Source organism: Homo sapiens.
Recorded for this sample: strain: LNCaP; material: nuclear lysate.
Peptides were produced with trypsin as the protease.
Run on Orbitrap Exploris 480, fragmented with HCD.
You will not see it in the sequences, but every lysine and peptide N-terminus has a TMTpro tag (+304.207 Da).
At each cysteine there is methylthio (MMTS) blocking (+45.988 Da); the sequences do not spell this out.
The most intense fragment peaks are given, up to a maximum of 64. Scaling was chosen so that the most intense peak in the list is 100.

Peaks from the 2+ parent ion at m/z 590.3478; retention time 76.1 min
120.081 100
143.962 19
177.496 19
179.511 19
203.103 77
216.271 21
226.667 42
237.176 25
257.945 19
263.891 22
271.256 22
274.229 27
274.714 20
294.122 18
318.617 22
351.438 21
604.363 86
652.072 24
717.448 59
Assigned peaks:
* 120.081 = imm. F
* 203.103 = y2
* 604.363 = b3
* 717.448 = b4
Interpretation: LGELLFPS
Est. probability: 40%
Other possibilities: n/a